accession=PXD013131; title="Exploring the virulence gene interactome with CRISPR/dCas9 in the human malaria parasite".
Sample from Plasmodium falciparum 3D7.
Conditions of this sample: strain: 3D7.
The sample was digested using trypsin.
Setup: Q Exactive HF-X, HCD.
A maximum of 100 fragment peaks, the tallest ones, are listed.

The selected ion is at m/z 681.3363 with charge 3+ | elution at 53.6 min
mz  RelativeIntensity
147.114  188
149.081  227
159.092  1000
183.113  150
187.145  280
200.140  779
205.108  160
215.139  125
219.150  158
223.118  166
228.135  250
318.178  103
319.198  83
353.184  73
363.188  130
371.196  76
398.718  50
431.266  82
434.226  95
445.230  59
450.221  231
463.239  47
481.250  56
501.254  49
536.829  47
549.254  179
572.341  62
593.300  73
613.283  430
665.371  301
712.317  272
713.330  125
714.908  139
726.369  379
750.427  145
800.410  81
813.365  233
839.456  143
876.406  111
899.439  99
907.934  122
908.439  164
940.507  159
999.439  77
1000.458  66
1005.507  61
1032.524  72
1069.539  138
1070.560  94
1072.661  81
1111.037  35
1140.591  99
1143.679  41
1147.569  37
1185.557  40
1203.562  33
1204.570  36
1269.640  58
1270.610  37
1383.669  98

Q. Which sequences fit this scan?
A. NLTDSKNEAETLIYSSEK (confident)

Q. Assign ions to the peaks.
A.
147.114,y1
200.140,a2
228.135,b2
363.188,y3
450.221,y4
613.283,y5
726.369,y6
839.456,y7
899.439,y16-NH3++
907.934,y16++
908.439,y16++ M+1
940.507,y8
1069.539,y9
1140.591,y10
1185.557,b11-H2O
1203.562,b11
1204.570,b11 M+1
1269.640,y11
1383.669,y12

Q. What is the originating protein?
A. Heat shock protein 70 (PF3D7_1134000, Q8II24), residues 565 to 582.

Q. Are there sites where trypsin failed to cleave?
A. 1, located after K6.

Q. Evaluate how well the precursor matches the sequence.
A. The calculated m/z is 681.3357, so the error is +0.9 ppm.